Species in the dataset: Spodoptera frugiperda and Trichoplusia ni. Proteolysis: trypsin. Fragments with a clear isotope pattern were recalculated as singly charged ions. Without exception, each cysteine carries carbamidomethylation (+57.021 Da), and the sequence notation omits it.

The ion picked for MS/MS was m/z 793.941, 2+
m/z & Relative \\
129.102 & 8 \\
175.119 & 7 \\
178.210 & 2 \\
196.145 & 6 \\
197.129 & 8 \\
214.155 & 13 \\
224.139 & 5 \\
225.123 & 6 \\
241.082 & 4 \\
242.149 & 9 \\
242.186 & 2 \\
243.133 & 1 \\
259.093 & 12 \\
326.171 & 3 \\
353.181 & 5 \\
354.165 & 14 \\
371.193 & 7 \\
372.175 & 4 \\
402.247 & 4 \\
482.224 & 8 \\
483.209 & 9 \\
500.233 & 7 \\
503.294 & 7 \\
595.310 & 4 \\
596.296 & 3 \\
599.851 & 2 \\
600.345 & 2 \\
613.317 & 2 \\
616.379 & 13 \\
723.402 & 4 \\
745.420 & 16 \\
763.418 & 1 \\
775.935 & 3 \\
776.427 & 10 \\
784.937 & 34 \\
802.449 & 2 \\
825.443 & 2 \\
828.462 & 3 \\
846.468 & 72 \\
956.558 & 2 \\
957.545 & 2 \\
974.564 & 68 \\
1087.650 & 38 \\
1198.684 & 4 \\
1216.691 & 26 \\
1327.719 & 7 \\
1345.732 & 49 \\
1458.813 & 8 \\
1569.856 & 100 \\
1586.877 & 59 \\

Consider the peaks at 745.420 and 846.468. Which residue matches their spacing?
The interval measures 101.048 and matches threonine (T), residue mass 101.048.

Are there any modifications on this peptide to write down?
Negative.

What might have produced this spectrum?
1. QLEELKTELTNLR 99%

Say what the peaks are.
ion	m/z
y1	175.119
a2	214.155
b2-H2O	224.139
b2-NH3	225.123
int. EE-H2O	241.082
b2	242.149
int. LK	242.186
int. LE	243.133
int. EE	259.093
b3-H2O	353.181
b3-NH3	354.165
b3	371.193
int. LEE	372.175
y3	402.247
b4-H2O	482.224
b4-NH3	483.209
b4	500.233
y4	503.294
b5-H2O	595.310
b5-NH3	596.296
b5	613.317
y5	616.379
b6-H2O	723.402
y6	745.420
parent-H2O^2	784.937
b7-NH3	825.443
y7-H2O	828.462
y7	846.468
y8-H2O	956.558
y8-NH3	957.545
y8	974.564
y9	1087.650
y10-H2O	1198.684
y10	1216.691
y11-H2O	1327.719
y11	1345.732
y12	1458.813
parent	1586.877

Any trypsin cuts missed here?
Yes: after K6 (1 in all).